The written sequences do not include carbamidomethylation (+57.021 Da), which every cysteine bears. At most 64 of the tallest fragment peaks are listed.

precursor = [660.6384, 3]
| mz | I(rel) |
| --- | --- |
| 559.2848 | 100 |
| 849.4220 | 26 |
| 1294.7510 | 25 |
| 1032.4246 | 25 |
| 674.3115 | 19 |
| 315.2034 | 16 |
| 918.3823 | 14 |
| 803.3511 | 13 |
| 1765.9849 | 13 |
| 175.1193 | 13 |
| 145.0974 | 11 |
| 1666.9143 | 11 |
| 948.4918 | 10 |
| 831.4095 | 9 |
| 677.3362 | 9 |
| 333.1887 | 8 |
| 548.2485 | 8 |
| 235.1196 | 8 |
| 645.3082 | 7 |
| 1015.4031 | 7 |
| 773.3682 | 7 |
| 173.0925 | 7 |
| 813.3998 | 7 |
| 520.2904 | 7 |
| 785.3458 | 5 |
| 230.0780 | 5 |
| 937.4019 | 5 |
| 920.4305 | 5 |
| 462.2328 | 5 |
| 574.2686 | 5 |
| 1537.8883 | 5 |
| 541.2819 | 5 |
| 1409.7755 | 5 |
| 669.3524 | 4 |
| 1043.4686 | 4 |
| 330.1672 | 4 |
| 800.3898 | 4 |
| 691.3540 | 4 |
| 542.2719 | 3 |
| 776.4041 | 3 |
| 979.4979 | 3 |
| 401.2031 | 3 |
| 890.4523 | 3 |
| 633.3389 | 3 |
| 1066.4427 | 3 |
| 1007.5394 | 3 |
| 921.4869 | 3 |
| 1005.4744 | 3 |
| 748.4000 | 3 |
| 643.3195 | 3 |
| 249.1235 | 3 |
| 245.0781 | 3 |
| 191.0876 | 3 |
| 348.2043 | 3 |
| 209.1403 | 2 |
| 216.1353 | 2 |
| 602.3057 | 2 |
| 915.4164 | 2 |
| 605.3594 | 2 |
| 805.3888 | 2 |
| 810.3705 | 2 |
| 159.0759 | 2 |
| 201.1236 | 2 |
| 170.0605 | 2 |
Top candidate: TAPHIGNTGVNDEDPESAR, probability 99%
Calculated monoisotopic mass: 1978.8981 Da; Precursor mass error: -2.4 ppm; Backbone bonds with an ion: 12 of 18; Protein match: Carbamoyl phosphate synthase small chain (carA3, A0ABY3ZBT9); Protein positions: 69-87; Order taken from the database: T1-A2, P3-I5, G6-N7, T8-G9, S17-A18
Interpreted peaks: 175.12 [y1] | 333.19 [y3] | 462.23 [y4] | 559.28 [y5] | 674.31 [y6] | 803.35 [y7] | 918.38 [y8] | 1032.42 [y9] | 173.09 [b2] | 520.29 [b5] | 691.35 [b7] | 849.42 [b9] | 948.49 [b10] | 785.35 [y7-18] | 1015.40 [y9-17] | 831.41 [b9-18] | 145.10 [a2] | 159.08 [int TG] | 230.08 [int ND] | 235.12 [int PH] | 245.08 [int DE] | 348.20 [int PHI]

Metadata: The sample under study is from Streptomyces rimosus subsp. rimosus. The protein sample was treated with trypsin for digestion. The instrument used was Q Exactive HF. The software merged each recognised isotope cluster into one peak at charge 1.